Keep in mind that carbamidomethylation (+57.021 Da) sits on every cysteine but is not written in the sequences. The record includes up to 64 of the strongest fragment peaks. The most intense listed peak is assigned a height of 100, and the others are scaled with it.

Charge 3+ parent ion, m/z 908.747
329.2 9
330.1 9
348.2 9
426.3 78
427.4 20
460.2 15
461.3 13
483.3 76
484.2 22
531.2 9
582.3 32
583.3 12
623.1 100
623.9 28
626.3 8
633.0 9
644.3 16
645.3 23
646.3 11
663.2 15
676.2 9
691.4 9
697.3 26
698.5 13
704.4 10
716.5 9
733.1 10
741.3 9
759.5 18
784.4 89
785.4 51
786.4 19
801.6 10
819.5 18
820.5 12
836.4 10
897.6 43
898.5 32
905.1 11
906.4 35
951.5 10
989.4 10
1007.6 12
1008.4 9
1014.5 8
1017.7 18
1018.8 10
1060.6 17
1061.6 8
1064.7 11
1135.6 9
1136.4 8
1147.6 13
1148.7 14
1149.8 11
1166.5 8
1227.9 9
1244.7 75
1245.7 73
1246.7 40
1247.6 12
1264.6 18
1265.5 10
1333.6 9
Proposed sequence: ASGEDALDFTQESEPSYISDVGPPGR - 99%
Bonds covered: 18 of 25 | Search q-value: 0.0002 | Protein match: Nuclear pore complex protein Nup93 (NUP93, Q8N1F7) | Protein positions: 150-175 | Precursor neutral mass: 2723.219 Da | Peptide ends: one end was not made by the enzyme
Peak identities: 329.2 [y3]; 426.3 [y4]; 483.3 [y5]; 582.3 [y6]; 697.3 [y7]; 784.4 [y8]; 897.6 [y9]; 1060.6 [y10]; 1147.6 [y11]; 1244.7 [y12]; 623.1 [y12++]; 460.2 [b5]; 531.2 [b6]; 644.3 [b7]; 759.5 [b8]; 906.4 [b9]; 1007.6 [b10]; 1135.6 [b11]; 1264.6 [b12]; 1014.5 [b19++]; 626.3 [b7-H2O]; 989.4 [b10-H2O]; 1333.6 [b13-H2O]; 427.4 [y4 isotope]; 484.2 [y5 isotope]; 583.3 [y6 isotope]; 785.4 [y8 isotope]; 1061.6 [y10 isotope]; 1245.7 [y12 isotope]; 1265.5 [b12 isotope]

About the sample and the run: Organism: Homo sapiens. Conditions of this sample: strain: HEK293 Flp-In T-REx; material: centrosome-nucleus complexes; extract: streptavidin pull-down (BioID). The digest was prepared with trypsin. Fragment spectra were generated by CID and measured on Orbitrap Fusion. Low-resolution MS/MS; allow 0.5 m/z on fragment masses.